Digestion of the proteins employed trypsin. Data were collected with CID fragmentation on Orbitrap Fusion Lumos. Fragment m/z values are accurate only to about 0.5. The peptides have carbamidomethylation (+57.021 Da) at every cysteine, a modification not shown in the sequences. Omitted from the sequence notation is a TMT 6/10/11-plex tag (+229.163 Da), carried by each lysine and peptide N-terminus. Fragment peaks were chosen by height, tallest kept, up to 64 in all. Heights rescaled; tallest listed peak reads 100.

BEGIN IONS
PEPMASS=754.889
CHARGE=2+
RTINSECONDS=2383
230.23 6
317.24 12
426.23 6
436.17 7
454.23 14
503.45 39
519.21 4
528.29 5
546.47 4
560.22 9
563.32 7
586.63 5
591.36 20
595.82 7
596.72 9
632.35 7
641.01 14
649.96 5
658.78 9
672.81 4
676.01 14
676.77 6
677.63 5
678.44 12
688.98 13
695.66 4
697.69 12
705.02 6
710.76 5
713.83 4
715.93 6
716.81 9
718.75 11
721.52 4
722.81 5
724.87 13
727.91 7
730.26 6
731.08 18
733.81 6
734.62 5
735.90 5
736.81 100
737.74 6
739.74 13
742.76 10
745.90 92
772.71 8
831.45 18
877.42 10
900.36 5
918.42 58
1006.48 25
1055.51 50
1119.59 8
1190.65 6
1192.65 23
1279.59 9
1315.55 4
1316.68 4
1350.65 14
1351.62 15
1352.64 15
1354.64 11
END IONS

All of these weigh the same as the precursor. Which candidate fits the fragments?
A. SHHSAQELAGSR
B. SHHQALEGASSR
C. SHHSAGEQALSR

The peptide is SHHSAQELAGSR (A). The b and y ions that match come to 18 for A, 8 for B and 10 for C.

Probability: 0.99
Fragment assignments:
| m/z | ion |
|---|---|
| 317.24 | b1+ |
| 426.23 | a2+ |
| 436.17 | b2-H2O+ |
| 454.23 | b2+ |
| 503.45 | y5+ |
| 528.29 | y10++ |
| 563.32 | a3+ |
| 591.36 | b3+ |
| 595.82 | b9++ |
| 596.72 | y11++ |
| 632.35 | y6+ |
| 678.44 | b4+ |
| 721.52 | a5+ |
| 745.90 | precursor-H2O++ |
| 831.45 | y8+ |
| 877.42 | b6+ |
| 918.42 | y9+ |
| 1006.48 | b7+ |
| 1055.51 | y10+ |
| 1119.59 | b8+ |
| 1190.65 | b9+ |
| 1192.65 | y11+ |
| 1316.68 | b11-H2O+ |